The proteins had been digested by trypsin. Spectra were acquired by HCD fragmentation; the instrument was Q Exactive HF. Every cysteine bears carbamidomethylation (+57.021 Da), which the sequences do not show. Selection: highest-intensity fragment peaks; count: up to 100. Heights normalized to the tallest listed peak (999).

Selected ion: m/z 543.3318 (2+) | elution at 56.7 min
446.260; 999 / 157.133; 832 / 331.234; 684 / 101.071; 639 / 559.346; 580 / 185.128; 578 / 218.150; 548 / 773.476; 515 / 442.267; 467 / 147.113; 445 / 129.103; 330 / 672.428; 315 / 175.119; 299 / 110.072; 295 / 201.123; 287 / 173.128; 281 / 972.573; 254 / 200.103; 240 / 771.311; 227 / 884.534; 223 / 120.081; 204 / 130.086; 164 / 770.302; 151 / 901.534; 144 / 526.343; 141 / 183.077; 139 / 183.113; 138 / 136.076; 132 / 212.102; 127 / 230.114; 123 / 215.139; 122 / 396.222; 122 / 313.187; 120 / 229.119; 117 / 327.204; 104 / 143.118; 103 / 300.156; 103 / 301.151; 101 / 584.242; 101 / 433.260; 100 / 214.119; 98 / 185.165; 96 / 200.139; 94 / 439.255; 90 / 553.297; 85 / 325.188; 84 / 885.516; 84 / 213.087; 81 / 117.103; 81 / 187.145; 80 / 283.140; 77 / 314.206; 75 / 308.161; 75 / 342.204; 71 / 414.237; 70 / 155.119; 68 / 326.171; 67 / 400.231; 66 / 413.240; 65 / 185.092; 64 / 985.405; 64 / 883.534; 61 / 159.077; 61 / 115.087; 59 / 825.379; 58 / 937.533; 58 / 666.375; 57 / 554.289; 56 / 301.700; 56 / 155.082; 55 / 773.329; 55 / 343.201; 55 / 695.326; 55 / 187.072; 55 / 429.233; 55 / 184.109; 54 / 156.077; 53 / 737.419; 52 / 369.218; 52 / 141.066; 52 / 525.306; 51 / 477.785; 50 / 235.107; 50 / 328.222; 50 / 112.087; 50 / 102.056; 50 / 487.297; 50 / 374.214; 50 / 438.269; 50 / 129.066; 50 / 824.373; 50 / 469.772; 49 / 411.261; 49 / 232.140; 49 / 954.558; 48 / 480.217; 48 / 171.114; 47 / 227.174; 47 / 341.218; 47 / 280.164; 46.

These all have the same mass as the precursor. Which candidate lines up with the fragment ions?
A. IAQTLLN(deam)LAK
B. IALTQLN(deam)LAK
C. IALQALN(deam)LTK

A - IAQTLLN(deam)LAK.

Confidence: 99%
Peak identities: 147.11 y1; 218.15 y2; 331.23 y3; 446.26 y4; 559.35 y5; 672.43 y6; 773.48 y7; 901.53 y8; 972.57 y9; 185.13 b2; 313.19 b3; 414.24 b4; 129.10 y1-H2O; 130.09 y1-NH3; 200.14 y2-H2O; 201.12 y2-NH3; 314.21 y3-NH3; 429.23 y4-NH3; 442.27 y8-H2O(2+); 954.56 y9-H2O; 477.79 y9-H2O(2+); 396.22 b4-H2O; 737.42 b7-H2O; 157.13 a2; 187.15 TL-CO internal; 200.10 AQ internal; 212.10 QT-H2O internal; 215.14 TL internal; 227.17 LL internal; 229.12 LN(deam) internal; 230.11 QT internal; 283.14 AQT-H2O internal; 300.16 N(deam)LA internal; 301.15 AQT internal; 328.22 TLL internal; 342.20 LLN(deam) internal; 413.24 LN(deam)LA internal; 101.07 Imm-Q